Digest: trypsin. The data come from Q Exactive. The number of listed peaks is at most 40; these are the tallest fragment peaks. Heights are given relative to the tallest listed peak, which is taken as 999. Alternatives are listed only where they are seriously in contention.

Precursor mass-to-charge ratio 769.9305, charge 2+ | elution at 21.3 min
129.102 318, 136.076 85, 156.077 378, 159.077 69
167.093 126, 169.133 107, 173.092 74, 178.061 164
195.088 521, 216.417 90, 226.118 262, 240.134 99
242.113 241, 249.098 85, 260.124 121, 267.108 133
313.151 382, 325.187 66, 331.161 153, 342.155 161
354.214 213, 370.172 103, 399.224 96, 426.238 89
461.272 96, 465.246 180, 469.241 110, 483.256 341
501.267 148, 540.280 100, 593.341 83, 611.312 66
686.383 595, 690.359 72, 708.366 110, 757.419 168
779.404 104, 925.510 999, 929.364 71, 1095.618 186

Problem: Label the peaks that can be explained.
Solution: 461.272 is y4, 686.383 is y6, 757.419 is y7, 925.510 is y9, 1095.618 is y11, 159.077 is b2, 260.124 is b3, 331.161 is b4, 501.267 is b6, 129.102 is y1-H2O, 242.113 is b3-H2O, 313.151 is b4-H2O, 426.238 is b5-H2O, 483.256 is b6-H2O, 173.092 is internal AT, 226.118 is internal PQ, 240.134 is internal PAA, 354.214 is internal PQK, 465.246 is internal PAAPQ, 469.241 is internal PQKD, 540.280 is internal PQKDA, 593.341 is internal PAAPQK

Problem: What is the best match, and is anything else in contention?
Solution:
* SATALGIPAAPQKDAK	almost certain

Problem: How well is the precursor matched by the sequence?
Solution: Theoretical m/z = 769.9305, thus error = 0.0 ppm.

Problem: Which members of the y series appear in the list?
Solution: y4, y6, y7, y9 and y11.

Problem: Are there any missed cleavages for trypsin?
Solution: The sequence shows 1: after K13.